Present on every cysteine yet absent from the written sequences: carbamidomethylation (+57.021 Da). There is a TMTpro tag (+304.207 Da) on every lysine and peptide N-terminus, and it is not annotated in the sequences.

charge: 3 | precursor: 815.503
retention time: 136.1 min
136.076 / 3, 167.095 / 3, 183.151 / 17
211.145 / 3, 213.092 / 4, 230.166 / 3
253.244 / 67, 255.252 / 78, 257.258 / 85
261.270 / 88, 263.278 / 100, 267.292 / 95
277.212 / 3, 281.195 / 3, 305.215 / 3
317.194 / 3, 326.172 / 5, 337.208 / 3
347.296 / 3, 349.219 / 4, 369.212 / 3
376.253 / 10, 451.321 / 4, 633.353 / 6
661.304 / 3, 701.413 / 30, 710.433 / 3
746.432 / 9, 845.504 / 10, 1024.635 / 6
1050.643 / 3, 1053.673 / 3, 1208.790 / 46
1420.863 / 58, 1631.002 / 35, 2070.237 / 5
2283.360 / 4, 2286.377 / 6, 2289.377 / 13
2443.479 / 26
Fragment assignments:
tag ion 305.215
internal PLD 326.172
b1 376.253
y1 451.321
b4 701.413
b7 1024.635
y5 1208.790
y7 1420.863
y9 1631.002
Top candidate: APLDIPIPDPVKEK
Match confidence: good, 90%
Also possible: none close
Elemental formula: C95[13C]21H193N19[15N]6O30
Calculated mass: 2443.4872 Da
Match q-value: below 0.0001
Measured neutral mass: 2443.487 Da

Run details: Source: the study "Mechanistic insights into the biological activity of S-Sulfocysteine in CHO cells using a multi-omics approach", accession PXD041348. Sample source (organism): Cricetulus griseus. Conditions of this sample: run type: fraction series; strain: CHO-K1 GS; material: cells; extract: tryptic peptides, high pH reversed-phase fraction; fraction: fraction 3. Proteins were subjected to digestion with trypsin. Measurements were performed with timsTOF Pro as the instrument.